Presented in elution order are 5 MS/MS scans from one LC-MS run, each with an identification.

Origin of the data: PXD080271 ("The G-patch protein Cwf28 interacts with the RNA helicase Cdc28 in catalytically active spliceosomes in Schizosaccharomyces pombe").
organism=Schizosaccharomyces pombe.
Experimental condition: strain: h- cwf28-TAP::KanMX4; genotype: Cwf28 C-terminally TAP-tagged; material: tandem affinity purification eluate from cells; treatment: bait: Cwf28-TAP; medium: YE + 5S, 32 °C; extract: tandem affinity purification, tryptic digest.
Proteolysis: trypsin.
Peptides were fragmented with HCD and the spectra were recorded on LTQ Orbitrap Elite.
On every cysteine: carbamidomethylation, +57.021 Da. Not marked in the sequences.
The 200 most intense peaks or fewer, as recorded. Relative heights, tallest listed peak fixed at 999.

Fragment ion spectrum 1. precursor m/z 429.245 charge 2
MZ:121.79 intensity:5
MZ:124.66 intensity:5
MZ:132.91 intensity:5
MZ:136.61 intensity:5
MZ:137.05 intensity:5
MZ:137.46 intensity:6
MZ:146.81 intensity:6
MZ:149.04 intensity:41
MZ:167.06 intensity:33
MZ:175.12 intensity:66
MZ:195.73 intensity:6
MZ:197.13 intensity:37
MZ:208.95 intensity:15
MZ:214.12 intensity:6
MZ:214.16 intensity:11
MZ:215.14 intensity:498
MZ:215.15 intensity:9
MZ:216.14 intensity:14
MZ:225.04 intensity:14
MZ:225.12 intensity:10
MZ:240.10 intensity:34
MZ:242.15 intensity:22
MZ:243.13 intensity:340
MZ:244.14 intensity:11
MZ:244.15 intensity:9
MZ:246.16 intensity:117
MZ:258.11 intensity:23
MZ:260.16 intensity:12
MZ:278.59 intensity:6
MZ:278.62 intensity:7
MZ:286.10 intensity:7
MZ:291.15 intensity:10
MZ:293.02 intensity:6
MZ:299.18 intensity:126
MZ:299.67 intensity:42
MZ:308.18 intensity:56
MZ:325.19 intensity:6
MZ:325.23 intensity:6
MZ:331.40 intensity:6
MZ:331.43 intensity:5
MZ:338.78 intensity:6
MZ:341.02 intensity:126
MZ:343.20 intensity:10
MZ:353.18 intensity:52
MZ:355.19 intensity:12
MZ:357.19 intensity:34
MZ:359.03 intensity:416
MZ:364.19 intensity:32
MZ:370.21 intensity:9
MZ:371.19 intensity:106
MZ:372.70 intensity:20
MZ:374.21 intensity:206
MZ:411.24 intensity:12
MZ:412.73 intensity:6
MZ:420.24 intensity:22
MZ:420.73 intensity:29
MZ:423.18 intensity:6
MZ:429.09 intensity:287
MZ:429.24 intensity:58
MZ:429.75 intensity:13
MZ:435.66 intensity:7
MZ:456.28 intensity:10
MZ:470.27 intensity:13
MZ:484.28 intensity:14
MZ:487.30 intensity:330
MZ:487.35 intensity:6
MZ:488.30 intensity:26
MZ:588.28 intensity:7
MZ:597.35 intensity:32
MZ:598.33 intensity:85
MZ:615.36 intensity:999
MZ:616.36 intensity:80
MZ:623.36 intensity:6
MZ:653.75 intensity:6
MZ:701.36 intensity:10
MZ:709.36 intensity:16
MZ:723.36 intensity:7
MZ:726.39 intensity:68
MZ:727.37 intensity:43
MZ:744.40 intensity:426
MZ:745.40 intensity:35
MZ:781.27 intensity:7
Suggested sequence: LEQLQAR, high
Chemical formula: C36H64N12O12; Theoretical neutral mass: 856.4767 Da; From protein: Uncharacterized protein C211.05 (SPBC211.05, Q9P7R6)
Peak identities:
175.12 y1
246.16 y2
374.21 y3
487.30 y4
244.15 y4++
615.36 y5
308.18 y5++
744.40 y6
372.70 y6++
243.13 b2
371.19 b3
484.28 b4
357.19 y3-NH3
470.27 y4-NH3
598.33 y5-NH3
299.67 y5-NH3++
726.39 y6-H2O
727.37 y6-NH3
364.19 y6-NH3++
225.12 b2-H2O
353.18 b3-H2O
215.14 a2
343.20 a3
456.28 a4
420.24 precursor-H2O++
420.73 precursor-NH3++
429.24 precursor++
214.16 QL-CO internal
240.10 EQ-H2O internal
242.15 QL internal
258.11 EQ internal
370.21 QLQ internal
216.14 a2 isotope
244.14 b2 isotope
429.75 precursor++ isotope
488.30 y4 isotope
616.36 y5 isotope
745.40 y6 isotope

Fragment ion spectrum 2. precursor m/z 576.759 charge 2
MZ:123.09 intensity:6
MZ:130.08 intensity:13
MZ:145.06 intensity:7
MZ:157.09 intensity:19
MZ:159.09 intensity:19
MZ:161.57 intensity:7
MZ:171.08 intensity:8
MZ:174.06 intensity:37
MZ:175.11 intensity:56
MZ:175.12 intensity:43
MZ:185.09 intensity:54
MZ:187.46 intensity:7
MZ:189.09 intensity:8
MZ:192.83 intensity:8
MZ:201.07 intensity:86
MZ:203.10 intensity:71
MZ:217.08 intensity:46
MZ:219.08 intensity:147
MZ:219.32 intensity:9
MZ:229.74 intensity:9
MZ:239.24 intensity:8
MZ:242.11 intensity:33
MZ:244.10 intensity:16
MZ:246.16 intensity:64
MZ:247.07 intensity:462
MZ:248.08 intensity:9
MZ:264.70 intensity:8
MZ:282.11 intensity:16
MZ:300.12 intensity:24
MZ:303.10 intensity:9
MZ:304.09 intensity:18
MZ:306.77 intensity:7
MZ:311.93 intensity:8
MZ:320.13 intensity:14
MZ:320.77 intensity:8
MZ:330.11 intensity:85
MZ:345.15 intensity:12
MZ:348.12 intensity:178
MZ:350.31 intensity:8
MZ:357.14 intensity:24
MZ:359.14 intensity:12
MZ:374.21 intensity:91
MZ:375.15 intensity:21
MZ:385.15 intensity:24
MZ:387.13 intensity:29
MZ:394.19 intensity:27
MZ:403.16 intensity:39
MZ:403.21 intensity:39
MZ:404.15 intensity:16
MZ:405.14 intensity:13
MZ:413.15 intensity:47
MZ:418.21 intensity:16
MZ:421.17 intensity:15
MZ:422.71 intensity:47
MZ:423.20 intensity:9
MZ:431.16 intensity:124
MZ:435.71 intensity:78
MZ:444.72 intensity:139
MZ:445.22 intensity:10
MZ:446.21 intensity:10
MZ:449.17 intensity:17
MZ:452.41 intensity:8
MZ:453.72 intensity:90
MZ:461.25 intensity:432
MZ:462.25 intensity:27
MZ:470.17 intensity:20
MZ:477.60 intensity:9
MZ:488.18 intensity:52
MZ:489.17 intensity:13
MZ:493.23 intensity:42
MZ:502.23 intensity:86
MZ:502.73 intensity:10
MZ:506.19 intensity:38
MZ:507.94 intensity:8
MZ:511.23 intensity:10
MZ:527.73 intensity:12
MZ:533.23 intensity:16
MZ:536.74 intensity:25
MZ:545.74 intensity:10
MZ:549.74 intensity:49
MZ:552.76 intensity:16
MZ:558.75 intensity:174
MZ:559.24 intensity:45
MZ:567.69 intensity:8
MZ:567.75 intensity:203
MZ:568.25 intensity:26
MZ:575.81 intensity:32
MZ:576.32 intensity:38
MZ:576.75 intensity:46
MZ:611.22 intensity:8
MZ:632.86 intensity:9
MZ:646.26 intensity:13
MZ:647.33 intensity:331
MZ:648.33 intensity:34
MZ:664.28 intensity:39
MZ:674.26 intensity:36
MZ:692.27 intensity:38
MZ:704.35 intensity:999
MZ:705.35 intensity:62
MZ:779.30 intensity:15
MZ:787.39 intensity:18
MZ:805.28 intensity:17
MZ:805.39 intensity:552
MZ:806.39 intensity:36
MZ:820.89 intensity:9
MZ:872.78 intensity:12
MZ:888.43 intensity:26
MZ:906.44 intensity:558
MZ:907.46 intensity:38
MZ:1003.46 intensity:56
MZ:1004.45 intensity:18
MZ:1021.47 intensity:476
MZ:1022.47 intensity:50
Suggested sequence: MDTTGWSQAR, high
Chemical formula: C47H73N15O17S; Theoretical neutral mass: 1151.5030 Da
Peak identities:
175.12 y1
246.16 y2
374.21 y3
461.25 y4
647.33 y5
704.35 y6
805.39 y7
906.44 y8
453.72 y8++
1021.47 y9
511.23 y9++
247.07 b2
348.12 b3
449.17 b4
506.19 b5
692.27 b6
779.30 b7
394.19 y7-H2O++
888.43 y8-H2O
444.72 y8-H2O++
1003.46 y9-H2O
502.23 y9-H2O++
330.11 b3-H2O
431.16 b4-H2O
488.18 b5-H2O
674.26 b6-H2O
219.08 a2
320.13 a3
421.17 a4
664.28 a6
567.75 precursor-H2O++
576.75 precursor++
175.11 TT-CO internal
185.09 TT-H2O internal
189.09 DT-CO internal
203.10 TT internal
217.08 DT internal
345.15 TGW internal
375.15 DTTG internal
159.09 imm(W)
248.08 b2 isotope
445.22 y8-H2O++ isotope
462.25 y4 isotope
502.73 y9-H2O++ isotope
568.25 precursor-H2O++ isotope
648.33 y5 isotope
705.35 y6 isotope
806.39 y7 isotope
1004.45 y9-H2O isotope
1022.47 y9 isotope

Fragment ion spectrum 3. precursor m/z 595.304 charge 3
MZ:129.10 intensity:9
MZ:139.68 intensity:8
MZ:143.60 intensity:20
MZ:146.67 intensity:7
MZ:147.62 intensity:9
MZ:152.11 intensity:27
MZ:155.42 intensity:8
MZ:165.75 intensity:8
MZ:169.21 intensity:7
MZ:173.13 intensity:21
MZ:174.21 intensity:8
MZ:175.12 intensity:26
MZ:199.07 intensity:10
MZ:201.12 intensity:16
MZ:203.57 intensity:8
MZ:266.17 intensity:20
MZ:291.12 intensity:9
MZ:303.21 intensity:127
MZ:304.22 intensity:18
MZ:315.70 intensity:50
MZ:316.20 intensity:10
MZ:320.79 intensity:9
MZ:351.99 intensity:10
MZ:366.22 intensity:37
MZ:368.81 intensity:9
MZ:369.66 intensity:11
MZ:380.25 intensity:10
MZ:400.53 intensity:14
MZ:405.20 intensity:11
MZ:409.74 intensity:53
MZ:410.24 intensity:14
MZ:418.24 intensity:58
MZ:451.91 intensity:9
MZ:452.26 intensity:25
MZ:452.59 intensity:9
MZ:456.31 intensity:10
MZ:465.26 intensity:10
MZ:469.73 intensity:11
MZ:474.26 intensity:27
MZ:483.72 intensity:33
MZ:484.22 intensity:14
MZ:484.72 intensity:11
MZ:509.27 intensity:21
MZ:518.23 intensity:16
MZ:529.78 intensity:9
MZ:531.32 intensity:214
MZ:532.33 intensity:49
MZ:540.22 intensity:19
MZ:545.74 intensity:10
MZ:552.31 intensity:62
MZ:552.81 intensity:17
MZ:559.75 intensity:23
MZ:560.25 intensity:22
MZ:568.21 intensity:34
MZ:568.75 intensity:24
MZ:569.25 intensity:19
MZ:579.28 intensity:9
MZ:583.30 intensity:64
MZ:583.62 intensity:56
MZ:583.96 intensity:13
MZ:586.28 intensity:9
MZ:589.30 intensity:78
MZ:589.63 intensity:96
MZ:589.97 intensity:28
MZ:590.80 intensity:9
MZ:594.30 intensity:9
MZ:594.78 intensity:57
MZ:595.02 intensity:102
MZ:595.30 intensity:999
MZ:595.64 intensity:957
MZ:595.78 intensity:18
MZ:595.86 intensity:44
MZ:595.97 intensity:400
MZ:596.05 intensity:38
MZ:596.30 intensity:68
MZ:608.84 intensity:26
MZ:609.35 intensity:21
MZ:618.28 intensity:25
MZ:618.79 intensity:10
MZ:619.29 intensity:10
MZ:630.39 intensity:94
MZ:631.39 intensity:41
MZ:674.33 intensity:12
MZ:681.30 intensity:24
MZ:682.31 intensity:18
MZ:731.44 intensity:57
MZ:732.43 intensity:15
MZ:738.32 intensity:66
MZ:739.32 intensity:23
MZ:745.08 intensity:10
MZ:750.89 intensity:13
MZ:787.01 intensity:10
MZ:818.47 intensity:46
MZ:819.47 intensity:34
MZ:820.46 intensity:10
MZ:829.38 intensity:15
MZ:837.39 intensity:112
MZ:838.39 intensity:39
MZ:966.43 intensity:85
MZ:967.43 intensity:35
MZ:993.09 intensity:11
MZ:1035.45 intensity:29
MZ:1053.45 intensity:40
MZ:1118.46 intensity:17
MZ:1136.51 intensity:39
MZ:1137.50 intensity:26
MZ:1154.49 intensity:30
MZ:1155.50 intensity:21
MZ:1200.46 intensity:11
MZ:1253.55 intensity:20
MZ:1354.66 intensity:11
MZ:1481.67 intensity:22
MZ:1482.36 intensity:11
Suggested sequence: (-17.03)-QFGDHLGVESTVLDKR, high
Chemical formula: C78H122N22O26; Theoretical neutral mass: 1782.8901 Da; From protein: Pre-mRNA-splicing factor cwf4 (cwf4, P87312)
Peak identities:
175.12 y1
303.21 y2
152.11 y2++
418.24 y3
531.32 y4
266.17 y4++
630.39 y5
315.70 y5++
731.44 y6
366.22 y6++
818.47 y7
409.74 y7++
474.26 y8++
552.31 y10++
608.84 y11++
509.27 y14+++
568.21 b5
681.30 b6
738.32 b7
369.66 b7++
837.39 b8
966.43 b9
483.72 b9++
1053.45 b10
1154.49 b11
1481.67 b14
143.60 y2-NH3++
465.26 y8-H2O++
1035.45 b10-H2O
518.23 b10-H2O++
1136.51 b11-H2O
1137.50 b11-NH3
568.75 b11-H2O++
618.28 b12-H2O++
540.22 a5
589.30 precursor-H2O+++
589.63 precursor-NH3+++
595.30 precursor+++
173.13 TV-CO internal
201.12 TV internal
304.22 y2 isotope
316.20 y5++ isotope
410.24 y7++ isotope
484.22 b9++ isotope
484.72 b9++ 2nd isotope
532.33 y4 isotope
552.81 y10++ isotope
569.25 b11-H2O++ isotope
589.97 precursor-NH3+++ isotope
595.64 precursor+++ isotope
595.97 precursor+++ 2nd isotope
596.30 precursor+++ 3rd isotope
609.35 y11++ isotope
618.79 b12-H2O++ isotope
619.29 b12-H2O++ 2nd isotope
631.39 y5 isotope
682.31 b6 isotope
819.47 y7 isotope
838.39 b8 isotope
967.43 b9 isotope
1155.50 b11 isotope

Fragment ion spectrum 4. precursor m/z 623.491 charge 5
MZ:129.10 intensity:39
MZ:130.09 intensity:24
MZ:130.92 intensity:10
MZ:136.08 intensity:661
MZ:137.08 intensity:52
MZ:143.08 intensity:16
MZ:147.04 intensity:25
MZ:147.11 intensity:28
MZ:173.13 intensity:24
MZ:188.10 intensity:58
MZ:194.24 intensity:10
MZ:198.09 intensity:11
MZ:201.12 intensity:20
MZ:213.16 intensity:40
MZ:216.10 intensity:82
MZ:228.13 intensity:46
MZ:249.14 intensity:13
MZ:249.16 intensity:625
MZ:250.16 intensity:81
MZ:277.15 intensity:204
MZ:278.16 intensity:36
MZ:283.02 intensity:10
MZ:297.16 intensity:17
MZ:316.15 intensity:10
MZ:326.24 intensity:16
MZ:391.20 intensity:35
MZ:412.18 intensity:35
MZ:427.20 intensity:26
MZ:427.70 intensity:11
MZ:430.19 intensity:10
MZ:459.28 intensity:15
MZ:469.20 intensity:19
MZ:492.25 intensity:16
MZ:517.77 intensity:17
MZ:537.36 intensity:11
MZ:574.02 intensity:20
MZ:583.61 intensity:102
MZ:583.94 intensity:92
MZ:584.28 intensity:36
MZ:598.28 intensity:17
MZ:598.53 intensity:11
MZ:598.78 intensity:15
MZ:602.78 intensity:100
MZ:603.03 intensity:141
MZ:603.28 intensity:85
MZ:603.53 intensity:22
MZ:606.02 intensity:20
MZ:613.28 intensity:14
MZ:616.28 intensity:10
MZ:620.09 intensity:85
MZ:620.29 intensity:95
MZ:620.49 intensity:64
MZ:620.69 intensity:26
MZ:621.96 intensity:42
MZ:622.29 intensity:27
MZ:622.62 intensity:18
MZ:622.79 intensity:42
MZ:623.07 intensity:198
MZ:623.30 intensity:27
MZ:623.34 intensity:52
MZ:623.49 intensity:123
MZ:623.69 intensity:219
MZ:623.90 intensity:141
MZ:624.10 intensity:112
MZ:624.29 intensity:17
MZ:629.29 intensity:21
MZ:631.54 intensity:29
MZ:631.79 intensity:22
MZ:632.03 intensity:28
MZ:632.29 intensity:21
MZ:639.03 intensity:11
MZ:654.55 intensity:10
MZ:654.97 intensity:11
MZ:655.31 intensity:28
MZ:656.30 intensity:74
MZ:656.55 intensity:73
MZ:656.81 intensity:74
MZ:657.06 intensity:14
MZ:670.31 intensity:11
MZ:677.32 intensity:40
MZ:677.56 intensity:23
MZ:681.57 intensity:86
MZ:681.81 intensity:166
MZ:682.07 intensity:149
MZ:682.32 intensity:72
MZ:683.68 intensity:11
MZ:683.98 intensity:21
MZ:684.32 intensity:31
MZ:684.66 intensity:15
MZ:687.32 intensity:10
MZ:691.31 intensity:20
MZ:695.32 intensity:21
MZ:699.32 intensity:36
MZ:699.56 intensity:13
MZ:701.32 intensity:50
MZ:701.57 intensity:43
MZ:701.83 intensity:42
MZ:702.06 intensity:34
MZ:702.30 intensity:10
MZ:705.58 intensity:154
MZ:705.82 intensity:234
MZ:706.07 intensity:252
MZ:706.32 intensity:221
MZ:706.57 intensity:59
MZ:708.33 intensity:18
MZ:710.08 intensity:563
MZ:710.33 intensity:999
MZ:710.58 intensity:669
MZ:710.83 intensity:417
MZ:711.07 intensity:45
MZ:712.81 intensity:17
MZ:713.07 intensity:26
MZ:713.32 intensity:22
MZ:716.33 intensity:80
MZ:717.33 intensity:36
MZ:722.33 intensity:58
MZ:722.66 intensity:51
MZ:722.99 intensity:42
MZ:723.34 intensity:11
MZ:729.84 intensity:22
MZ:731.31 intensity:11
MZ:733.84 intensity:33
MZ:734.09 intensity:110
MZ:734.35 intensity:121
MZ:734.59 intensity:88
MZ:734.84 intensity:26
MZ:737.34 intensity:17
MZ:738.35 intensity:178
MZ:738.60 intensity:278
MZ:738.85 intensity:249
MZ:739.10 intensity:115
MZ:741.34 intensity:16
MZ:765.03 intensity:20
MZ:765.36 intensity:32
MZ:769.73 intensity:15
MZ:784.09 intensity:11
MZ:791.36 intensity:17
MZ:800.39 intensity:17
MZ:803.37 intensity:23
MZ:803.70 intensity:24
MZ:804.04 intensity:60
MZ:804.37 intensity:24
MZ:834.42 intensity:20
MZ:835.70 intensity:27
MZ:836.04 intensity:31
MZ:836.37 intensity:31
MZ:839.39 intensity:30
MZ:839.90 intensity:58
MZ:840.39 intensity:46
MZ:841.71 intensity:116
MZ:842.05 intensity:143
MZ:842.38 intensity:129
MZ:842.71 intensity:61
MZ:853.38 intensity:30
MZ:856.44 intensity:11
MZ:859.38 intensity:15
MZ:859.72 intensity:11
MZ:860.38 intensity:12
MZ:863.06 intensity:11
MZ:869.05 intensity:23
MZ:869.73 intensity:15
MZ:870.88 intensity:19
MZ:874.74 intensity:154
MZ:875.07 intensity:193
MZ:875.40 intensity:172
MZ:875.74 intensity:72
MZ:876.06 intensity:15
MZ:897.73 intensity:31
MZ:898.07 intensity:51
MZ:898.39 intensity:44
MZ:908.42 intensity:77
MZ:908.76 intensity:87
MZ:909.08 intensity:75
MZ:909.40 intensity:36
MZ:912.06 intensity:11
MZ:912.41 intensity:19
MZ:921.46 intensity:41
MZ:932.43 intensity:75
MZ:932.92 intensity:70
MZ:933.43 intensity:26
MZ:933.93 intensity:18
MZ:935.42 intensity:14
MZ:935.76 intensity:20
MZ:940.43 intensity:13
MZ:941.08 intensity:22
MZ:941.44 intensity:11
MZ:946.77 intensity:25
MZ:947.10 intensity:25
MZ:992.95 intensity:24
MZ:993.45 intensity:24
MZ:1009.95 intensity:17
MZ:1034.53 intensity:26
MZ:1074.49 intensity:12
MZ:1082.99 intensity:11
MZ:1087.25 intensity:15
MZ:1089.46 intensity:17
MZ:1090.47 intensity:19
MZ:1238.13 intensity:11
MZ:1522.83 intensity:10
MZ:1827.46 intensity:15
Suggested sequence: YLNTVDDKDSVDAYNRFPFHSYFGDK, high
Chemical formula: C142H197N35O45; Theoretical neutral mass: 3112.4203 Da; From protein: Pre-mRNA-splicing factor cwf11 (cwf11, O94508)
Peak identities:
147.11 y1
629.29 y5
716.33 y6
853.38 y7
427.20 y7++
839.39 y13++
583.61 y14+++
932.43 y15++
654.97 y16+++
1082.99 y18++
722.33 y18+++
765.03 y19+++
803.37 y20+++
841.71 y21+++
874.74 y22+++
908.42 y23+++
277.15 b2
391.20 b3
492.25 b4
129.10 y1-H2O
130.09 y1-NH3
791.36 b14-H2O++
249.16 a2
620.09 precursor-NH3^5
623.49 precursor^5
316.15 TVD internal
430.19 NTVD internal
632.29 PFHSY internal
136.08 imm(Y)
137.08 imm(Y) isotope
250.16 a2 isotope
278.16 b2 isotope
427.70 y7++ isotope
583.94 y14+++ isotope
584.28 y14+++ 2nd isotope
620.29 precursor-NH3^5 isotope
620.49 precursor-NH3^5 2nd isotope
620.69 precursor-NH3^5 3rd isotope
623.69 precursor^5 isotope
623.90 precursor^5 2nd isotope
624.10 precursor^5 3rd isotope
717.33 y6 isotope
722.66 y18+++ isotope
722.99 y18+++ 2nd isotope
803.70 y20+++ isotope
804.04 y20+++ 2nd isotope
804.37 y20+++ 3rd isotope
839.90 y13++ isotope
840.39 y13++ 2nd isotope
842.05 y21+++ isotope
842.38 y21+++ 2nd isotope
842.71 y21+++ 3rd isotope
875.07 y22+++ isotope
875.40 y22+++ 2nd isotope
875.74 y22+++ 3rd isotope
908.76 y23+++ isotope
932.92 y15++ isotope
933.43 y15++ 2nd isotope
933.93 y15++ 3rd isotope

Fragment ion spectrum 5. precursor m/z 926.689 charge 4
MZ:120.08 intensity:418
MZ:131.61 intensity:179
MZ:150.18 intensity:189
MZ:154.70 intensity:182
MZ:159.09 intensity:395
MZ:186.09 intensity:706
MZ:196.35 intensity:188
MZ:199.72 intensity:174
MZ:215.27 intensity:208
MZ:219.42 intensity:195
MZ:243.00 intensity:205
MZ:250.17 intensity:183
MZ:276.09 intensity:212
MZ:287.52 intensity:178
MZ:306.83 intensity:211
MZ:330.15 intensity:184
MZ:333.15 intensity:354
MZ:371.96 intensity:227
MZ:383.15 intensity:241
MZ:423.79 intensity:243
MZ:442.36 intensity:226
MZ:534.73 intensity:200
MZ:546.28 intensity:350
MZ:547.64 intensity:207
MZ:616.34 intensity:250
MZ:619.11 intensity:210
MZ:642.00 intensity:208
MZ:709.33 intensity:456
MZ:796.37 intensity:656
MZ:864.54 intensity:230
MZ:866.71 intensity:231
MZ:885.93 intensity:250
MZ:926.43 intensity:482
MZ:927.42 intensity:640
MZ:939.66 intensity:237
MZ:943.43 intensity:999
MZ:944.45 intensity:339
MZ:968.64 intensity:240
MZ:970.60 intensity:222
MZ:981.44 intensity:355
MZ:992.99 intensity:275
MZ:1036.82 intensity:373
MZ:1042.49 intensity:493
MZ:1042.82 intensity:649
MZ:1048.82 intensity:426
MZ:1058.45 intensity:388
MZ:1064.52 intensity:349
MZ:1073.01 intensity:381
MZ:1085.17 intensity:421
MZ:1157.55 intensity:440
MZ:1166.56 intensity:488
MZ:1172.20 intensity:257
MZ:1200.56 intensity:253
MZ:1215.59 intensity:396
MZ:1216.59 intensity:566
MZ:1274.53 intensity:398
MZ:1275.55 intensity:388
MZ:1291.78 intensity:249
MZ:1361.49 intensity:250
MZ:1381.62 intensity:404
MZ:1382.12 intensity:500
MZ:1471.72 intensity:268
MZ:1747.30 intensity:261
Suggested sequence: ANFTQPGGDHLTLLHIWNEWVDTDFSYNWAR, fairly high
Chemical formula: C171H235N45O49; Theoretical neutral mass: 3702.7280 Da; From protein: Pre-mRNA-splicing factor ATP-dependent RNA helicase-like protein cdc28 (cdc28, Q10752)
Peak identities:
546.28 y4
709.33 y5
796.37 y6
943.43 y7
1058.45 y8
1274.53 y10
186.09 b2
333.15 b3
1073.01 b19++
1215.59 b21++
1064.52 b19-NH3++
1157.55 b20-NH3++
120.08 imm(F)
159.09 imm(W)